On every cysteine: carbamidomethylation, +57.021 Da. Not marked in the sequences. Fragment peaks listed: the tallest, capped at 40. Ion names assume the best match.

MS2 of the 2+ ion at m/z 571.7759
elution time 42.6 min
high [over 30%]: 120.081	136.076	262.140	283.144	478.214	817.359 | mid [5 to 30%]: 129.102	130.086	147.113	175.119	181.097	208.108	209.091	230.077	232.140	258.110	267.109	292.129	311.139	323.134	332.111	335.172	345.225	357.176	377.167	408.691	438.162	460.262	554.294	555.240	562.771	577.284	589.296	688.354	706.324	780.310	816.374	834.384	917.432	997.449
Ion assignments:
175.12 y1 +R
232.14 y2 +G
345.23 y3 +I
589.30 y5 +ED
917.43 y8 +NDV
208.11 b2-H2O
209.09 b2-NH3
323.13 b3-NH3
438.16 b4-NH3
780.31 b7-H2O
562.77 parent-H2O 2+
555.24 internal PNDVE
Proposed peptide: QPNDVEDIGR (confidence 0.99)
Modified residues: none; Monoisotopic mass: 1141.5364 Da; Mass error: +0.8 ppm; Explained intensity: 20%; Protein match: Elongation factor Ts, mitochondrial (732893, A0A8R2R7K2); Residues: 222-231; Precursor neutral mass: 1141.537 Da; Order taken from the database: Q1-P2, N3-V5, E6-D7
Further peaks fit a co-eluting peptide: FYQEVTDDK, charge 2, m/z 572.76; its peaks: y1 147.11, y2 262.14, b2 311.14, y3 377.17, y4 478.21, y5 577.28, y6 706.32, y7 834.38, y8 997.45

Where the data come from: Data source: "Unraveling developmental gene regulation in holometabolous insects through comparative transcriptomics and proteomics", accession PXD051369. Source species: Bombyx mori. Recorded for this sample: material: whole animal; time: egg, freshly laid (white); stage: egg. The protease used was trypsin. Acquired on Orbitrap Exploris 480 with HCD.